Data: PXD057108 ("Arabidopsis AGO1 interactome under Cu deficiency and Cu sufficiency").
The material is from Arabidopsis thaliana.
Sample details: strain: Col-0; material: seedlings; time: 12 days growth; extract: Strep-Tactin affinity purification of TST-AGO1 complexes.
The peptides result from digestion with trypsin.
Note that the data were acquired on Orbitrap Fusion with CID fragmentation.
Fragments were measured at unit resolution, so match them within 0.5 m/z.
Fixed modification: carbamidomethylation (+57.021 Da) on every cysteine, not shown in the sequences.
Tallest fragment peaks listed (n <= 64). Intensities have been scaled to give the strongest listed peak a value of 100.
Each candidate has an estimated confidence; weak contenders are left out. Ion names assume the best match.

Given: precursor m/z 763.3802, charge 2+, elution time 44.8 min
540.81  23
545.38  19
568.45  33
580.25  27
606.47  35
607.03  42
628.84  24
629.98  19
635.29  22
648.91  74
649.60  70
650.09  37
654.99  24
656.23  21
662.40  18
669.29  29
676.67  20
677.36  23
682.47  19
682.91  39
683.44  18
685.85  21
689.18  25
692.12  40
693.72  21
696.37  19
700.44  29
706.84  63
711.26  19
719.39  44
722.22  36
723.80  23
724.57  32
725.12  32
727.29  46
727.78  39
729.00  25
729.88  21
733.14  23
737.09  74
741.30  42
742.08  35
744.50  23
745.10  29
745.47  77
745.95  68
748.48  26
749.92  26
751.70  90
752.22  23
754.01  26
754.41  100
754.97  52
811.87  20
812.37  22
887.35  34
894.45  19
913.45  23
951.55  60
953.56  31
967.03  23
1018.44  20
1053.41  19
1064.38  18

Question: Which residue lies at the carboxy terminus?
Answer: Lysine [K].

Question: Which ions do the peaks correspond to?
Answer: [(580.25, "y4"), (951.55, "y7"), (1064.38, "y8"), (568.45, "y9^2"), (754.41, "prec-H2O^2")]

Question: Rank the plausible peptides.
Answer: STSDALEELRNYK - 99%